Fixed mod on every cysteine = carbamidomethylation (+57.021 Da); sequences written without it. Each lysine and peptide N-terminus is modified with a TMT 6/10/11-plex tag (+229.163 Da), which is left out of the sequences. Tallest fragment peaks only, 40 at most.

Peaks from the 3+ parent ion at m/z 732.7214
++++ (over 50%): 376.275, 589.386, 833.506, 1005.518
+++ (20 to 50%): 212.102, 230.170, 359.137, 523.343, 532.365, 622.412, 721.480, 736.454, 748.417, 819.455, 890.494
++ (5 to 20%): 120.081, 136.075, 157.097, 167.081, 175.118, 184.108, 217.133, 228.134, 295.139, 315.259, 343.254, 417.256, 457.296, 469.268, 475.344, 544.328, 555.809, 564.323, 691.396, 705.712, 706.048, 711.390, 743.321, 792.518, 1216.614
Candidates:
1. INSFGAADPNM(ox)PFGGVK - very strong, 99%
PTMs: oxidation on M11
Elemental formula: C93[13C]8H156N22[15N]2O28S
Mass error: -1.2 ppm
Share of listed intensity explained: 77%
Backbone bonds with an ion: 15 of 16
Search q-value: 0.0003
Observed mass: 2195.142 Da
Residues whose order the peaks leave open: P9-N10
Ions assigned:
- immonium F, 120.081
- GV internal, 157.097
- PN-CO internal, 184.108
- PN internal, 212.102
- tag ion, 230.170
- a1+, 315.259
- b1+, 343.254
- PNM(ox) internal, 359.137
- y1+, 376.275
- y6++, 417.256
- b2+, 457.296
- y2+, 475.344
- y3+, 532.365
- b3+, 544.328
- y4+, 589.386
- b4+, 691.396
- precursor-CH4SO+++, 711.390
- y5+, 736.454
- b5+, 748.417
- b6+, 819.455
- y6+, 833.506
- b7+, 890.494
- b8+, 1005.518
- b10+, 1216.614

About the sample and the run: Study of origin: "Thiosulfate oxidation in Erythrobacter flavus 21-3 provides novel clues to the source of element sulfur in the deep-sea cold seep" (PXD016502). This one is from Qipengyuania flava. The study asks how the cold-seep bacterium Erythrobacter flavus 21-3, which lacks the Sox complex, oxidises thiosulfate and makes zero-valent sulfur. TMT proteomics compared cells grown in 2216E medium with or without 40 mM thiosulfate, harvested at 18 h and 36 h, in three biological replicates. Candidate genes were then tested with knockout mutants. The sample: strain: 21-3; genome: CP032228; material: cells; genotype: wild type; medium: 2216E marine broth in artificial seawater. Proteins were cut into peptides with trypsin. MS2 spectra: HCD, acquired on Q Exactive Plus.